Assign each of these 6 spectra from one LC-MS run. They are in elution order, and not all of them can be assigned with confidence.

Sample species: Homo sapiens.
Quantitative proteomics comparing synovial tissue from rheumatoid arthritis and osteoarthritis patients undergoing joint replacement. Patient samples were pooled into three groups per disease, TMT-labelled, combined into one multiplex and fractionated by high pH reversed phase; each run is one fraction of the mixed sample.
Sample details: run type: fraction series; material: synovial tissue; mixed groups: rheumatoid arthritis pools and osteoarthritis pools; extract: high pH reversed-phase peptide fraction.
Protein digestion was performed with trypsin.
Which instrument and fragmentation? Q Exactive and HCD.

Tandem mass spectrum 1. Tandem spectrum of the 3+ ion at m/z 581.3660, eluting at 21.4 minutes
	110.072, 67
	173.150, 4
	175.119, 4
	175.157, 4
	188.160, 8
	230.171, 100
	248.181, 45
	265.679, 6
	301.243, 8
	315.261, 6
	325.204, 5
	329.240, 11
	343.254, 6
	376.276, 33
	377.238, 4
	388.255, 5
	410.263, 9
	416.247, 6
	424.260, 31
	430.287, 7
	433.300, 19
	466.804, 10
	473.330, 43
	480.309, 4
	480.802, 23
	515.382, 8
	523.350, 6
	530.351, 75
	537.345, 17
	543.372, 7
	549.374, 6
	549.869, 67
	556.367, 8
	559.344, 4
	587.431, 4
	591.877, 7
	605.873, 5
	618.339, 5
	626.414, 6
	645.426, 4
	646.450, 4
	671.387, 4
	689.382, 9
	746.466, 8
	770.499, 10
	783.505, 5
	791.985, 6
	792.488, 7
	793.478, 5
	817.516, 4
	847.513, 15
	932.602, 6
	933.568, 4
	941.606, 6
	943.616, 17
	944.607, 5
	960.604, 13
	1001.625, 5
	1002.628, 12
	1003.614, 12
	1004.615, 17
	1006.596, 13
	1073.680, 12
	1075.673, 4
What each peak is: 110.072 -> immonium H, 230.171 -> tag ion, 265.679 -> y3^2, 376.276 -> y1, 424.260 -> b3^2, 433.300 -> y2, 480.802 -> b4^2, 530.351 -> y3, 537.345 -> b5^2, 587.431 -> b1, 605.873 -> b6^2, 847.513 -> b3, 932.602 -> a4, 960.604 -> b4, 1004.615 -> y7-18, 1073.680 -> b5
Candidate: [TMT6plex]-K[TMT6plex]MEILHPGK[TMT6plex] selected as M+2 - 99%
Modifications: a TMT 6/10/11-plex tag on the N-terminus, a TMT 6/10/11-plex tag on K1 and a TMT 6/10/11-plex tag on K9 | Share of listed intensity explained: 49%

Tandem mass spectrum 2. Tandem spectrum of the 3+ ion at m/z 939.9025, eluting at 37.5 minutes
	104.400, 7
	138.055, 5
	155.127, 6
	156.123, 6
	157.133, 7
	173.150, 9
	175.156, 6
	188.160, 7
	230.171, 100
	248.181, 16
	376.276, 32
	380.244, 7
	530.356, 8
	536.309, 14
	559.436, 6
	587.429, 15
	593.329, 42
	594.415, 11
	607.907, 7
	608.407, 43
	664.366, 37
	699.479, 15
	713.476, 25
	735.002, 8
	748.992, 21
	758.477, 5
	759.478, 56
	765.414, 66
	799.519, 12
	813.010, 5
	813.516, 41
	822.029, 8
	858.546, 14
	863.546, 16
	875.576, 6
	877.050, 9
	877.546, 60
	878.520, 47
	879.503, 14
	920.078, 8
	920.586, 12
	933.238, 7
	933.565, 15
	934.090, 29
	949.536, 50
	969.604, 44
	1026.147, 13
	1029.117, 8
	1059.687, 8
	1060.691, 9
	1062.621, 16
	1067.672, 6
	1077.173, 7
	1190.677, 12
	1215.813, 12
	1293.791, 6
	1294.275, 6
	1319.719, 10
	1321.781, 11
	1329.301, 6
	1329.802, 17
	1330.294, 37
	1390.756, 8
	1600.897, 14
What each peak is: 230.171 -> tag ion, 376.276 -> y1, 380.244 -> b3^2, 536.309 -> y2, 559.436 -> a1, 587.429 -> b1, 593.329 -> y3, 608.407 -> b5^2, 664.366 -> y4, 713.476 -> b7^2, 748.992 -> b8^2, 759.478 -> b3, 765.414 -> y5, 813.516 -> b9^2, 858.546 -> b4, 877.546 -> b10^2, 933.238 -> precursor-18^3, 933.565 -> precursor-17^3, 934.090 -> b11^2, 949.536 -> y7, 969.604 -> b12^2, 1026.147 -> b13^2, 1029.117 -> y15^2, 1062.621 -> y8, 1067.672 -> b14-18^2, 1190.677 -> y9, 1215.813 -> b5, 1319.719 -> y10, 1390.756 -> y11, 1600.897 -> y13
Candidate: [TMT6plex]-K[TMT6plex]GDVK[TMT6plex]PLAEQIAITAGC[Carbamidomethyl]K[TMT6plex] selected as M+2 - 99%
Modifications: a TMT 6/10/11-plex tag on the N-terminus, a TMT 6/10/11-plex tag on K1, a TMT 6/10/11-plex tag on K5, carbamidomethylation on C17 and a TMT 6/10/11-plex tag on K18 | Share of listed intensity explained: 69%

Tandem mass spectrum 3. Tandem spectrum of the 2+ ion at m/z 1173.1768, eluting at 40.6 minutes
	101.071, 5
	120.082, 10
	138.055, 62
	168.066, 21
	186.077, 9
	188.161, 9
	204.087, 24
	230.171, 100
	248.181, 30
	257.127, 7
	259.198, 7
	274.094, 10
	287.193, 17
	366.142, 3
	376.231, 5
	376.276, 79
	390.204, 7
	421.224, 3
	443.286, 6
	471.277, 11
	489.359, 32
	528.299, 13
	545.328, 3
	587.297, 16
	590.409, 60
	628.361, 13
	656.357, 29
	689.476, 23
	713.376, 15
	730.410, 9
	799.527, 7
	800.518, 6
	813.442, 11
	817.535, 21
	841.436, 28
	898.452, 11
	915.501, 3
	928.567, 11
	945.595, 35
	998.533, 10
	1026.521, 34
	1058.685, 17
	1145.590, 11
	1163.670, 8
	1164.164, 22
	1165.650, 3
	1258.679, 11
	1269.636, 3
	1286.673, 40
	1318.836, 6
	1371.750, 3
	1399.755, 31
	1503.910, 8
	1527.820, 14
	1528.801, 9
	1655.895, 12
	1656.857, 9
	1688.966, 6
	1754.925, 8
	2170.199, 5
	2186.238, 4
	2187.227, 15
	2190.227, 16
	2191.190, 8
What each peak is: 101.071 -> immonium Q, 120.082 -> immonium F, 230.171 -> tag ion, 257.127 -> internal QQ, 259.198 -> a1, 287.193 -> b1, 376.276 -> y1, 443.286 -> a3, 471.277 -> b3, 489.359 -> y2, 528.299 -> b4, 590.409 -> y3, 628.361 -> a5, 656.357 -> b5, 689.476 -> y4, 713.376 -> b6, 799.527 -> y5-18, 800.518 -> y5-17, 813.442 -> a7, 817.535 -> y5, 841.436 -> b7, 898.452 -> b8, 928.567 -> y6-17, 945.595 -> y6, 1026.521 -> b9, 1058.685 -> y7, 1163.670 -> precursor-18^2, 1164.164 -> precursor-17^2, 1258.679 -> a11, 1269.636 -> b11-17, 1286.673 -> b11, 1318.836 -> y9, 1399.755 -> b12, 1503.910 -> y11, 1527.820 -> b13, 1754.925 -> b15
Candidate: [TMT6plex]-GPSGQGQGQFLIQQVTLK[TMT6plex] selected as M+1 - 99%
Modifications: a TMT 6/10/11-plex tag on the N-terminus and a TMT 6/10/11-plex tag on K18 | Share of listed intensity explained: 70%

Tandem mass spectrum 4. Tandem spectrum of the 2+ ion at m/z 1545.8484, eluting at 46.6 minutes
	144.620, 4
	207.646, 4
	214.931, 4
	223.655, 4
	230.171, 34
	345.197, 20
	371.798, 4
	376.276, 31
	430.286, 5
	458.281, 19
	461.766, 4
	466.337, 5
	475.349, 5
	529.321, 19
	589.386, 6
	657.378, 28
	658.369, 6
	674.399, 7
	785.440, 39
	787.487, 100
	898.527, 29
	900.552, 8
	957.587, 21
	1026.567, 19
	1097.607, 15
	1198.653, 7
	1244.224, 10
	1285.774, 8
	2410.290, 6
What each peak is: 230.171 -> tag ion, 345.197 -> b1, 376.276 -> y1, 430.286 -> a2, 458.281 -> b2, 475.349 -> y2, 529.321 -> b3, 589.386 -> y3, 657.378 -> b4, 785.440 -> b5, 787.487 -> y5, 898.527 -> b6, 957.587 -> y7, 1026.567 -> b7, 1097.607 -> b8, 1198.653 -> b9, 1285.774 -> y10
Candidate: [TMT6plex]-DIAQQLQATC[Carbamidomethyl]TSLGSSIQGLPTNVK[TMT6plex] selected as M+2 - 99%
Modifications: a TMT 6/10/11-plex tag on the N-terminus, carbamidomethylation on C10 and a TMT 6/10/11-plex tag on K25 | Share of listed intensity explained: 86%

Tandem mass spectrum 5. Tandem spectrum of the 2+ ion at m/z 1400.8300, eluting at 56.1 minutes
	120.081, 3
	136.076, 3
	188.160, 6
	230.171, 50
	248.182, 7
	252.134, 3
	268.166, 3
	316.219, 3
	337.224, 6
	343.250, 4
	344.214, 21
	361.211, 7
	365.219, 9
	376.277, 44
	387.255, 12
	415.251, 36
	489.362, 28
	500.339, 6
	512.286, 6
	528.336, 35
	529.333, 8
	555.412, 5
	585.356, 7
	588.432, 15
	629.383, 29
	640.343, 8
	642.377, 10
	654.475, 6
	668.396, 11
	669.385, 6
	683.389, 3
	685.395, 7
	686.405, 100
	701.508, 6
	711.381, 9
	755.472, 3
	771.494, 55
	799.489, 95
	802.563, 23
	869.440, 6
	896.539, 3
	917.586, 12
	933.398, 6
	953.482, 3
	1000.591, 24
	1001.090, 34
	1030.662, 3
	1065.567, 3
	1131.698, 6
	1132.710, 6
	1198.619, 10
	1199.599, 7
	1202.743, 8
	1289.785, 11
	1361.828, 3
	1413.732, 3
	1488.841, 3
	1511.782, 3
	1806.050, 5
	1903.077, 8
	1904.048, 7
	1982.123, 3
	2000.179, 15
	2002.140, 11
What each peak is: 120.081 -> immonium F, 230.171 -> tag ion, 252.134 -> internal PPG, 268.166 -> internal GLP, 316.219 -> a1, 344.214 -> b1, 365.219 -> internal GLPP, 376.277 -> y1, 387.255 -> a2, 415.251 -> b2, 489.362 -> y2, 500.339 -> a3, 512.286 -> internal PPGLF, 528.336 -> b3, 588.432 -> y3, 629.383 -> b4, 640.343 -> internal PPGLFQ, 668.396 -> b5-18, 669.385 -> b5-17, 686.405 -> b5, 701.508 -> y4, 771.494 -> a6, 799.489 -> b6, 802.563 -> y5, 896.539 -> b7, 917.586 -> y6, 1000.591 -> y17^2, 1001.090 -> y17^2 M+1, 1030.662 -> y7, 1131.698 -> y8, 1132.710 -> y8 M+1, 1202.743 -> y9, 1289.785 -> y10, 1806.050 -> y15, 1903.077 -> y16, 1982.123 -> y17-18, 2000.179 -> y17
Candidate: [TMT6plex]-NALTGLPPGLFQASATLDTLVLK[TMT6plex] selected as M+2 - 99%
Modifications: a TMT 6/10/11-plex tag on the N-terminus and a TMT 6/10/11-plex tag on K23 | Share of listed intensity explained: 83%

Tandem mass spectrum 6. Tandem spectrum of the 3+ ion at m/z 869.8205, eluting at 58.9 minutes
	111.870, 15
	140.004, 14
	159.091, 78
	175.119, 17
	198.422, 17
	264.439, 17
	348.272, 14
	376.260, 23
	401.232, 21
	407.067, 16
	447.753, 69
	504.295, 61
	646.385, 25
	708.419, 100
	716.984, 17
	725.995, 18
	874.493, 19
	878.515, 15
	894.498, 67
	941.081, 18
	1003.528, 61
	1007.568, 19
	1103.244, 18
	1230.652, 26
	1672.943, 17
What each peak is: 159.091 -> immonium W, 175.119 -> y1, 401.232 -> b2, 646.385 -> y6, 708.419 -> b5, 874.493 -> y8, 894.498 -> b6, 1003.528 -> y9, 1230.652 -> y11
Candidate: [TMT6plex]-GNPPLWLALAN[Deamidated]NLEDIASTLVR - 65% / [TMT6plex]-GNPPLWLALANNLEDIASTLVR selected as M+1 - 20%